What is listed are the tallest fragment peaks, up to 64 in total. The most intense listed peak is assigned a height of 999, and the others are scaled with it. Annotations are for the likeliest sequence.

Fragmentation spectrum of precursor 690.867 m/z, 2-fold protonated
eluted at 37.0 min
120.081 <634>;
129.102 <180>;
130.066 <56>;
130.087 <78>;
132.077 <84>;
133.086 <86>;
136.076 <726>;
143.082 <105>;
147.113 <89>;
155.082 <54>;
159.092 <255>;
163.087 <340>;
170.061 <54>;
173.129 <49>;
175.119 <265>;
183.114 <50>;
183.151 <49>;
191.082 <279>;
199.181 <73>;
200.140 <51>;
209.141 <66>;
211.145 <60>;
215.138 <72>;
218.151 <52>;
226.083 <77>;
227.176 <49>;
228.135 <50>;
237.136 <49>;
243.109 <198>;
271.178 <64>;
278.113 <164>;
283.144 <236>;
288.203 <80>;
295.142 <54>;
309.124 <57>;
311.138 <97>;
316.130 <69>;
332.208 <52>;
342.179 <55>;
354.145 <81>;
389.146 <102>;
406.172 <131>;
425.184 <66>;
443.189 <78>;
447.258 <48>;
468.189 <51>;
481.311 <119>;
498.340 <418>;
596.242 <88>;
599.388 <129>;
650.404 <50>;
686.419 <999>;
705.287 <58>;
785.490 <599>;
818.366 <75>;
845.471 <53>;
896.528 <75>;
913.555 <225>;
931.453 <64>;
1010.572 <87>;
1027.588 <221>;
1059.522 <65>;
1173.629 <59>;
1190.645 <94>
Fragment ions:
| m/z | ion |
|---|---|
| 120.081 | Imm-F |
| 136.076 | Imm-Y |
| 163.087 | a1 |
| 175.119 | y1 |
| 183.151 | internal-PL-CO |
| 191.082 | b1 |
| 199.181 | internal-LL-CO |
| 200.140 | internal-QV-CO |
| 211.145 | internal-PL |
| 227.176 | internal-LL |
| 228.135 | internal-QV |
| 243.109 | internal-NQ |
| 271.178 | y2-NH3 |
| 278.113 | internal-YN |
| 288.203 | y2 |
| 342.179 | internal-NQV |
| 354.145 | b2 |
| 406.172 | internal-YNQ |
| 468.189 | b3 |
| 481.311 | y4-NH3 |
| 498.340 | y4 |
| 596.242 | b4 |
| 599.388 | y5 |
| 686.419 | y6 |
| 785.490 | y7 |
| 896.528 | y8-NH3 |
| 913.555 | y8 |
| 1010.572 | y9-NH3 |
| 1027.588 | y9 |
| 1173.629 | y10-NH3 |
| 1190.645 | y10 |
What it could be: {"(+43.01)-FYNQVSTPLLR": 0.90}
Mods: carbamylation on the N-terminus; Molecular formula: C63H97N17O18; Calculated monoisotopic mass: 1379.7197 Da; Matched intensity: 71%; Bonds covered: 9 of 10; From protein: Inter-alpha-trypsin inhibitor heavy chain H2 (ITIH2, P19823); Protein positions: 489-499; Organism: Homo sapiens; Residues whose order the peaks leave open: P8-L9

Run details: Species: Homo sapiens. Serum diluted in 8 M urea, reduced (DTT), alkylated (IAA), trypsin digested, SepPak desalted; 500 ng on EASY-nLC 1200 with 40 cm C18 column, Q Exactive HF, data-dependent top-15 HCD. Sample details: material: serum; clinical group: HLA-conferred type 1 diabetes risk; time: time of delivery. Digestion: trypsin. How were the spectra acquired? On Q Exactive HF, using HCD.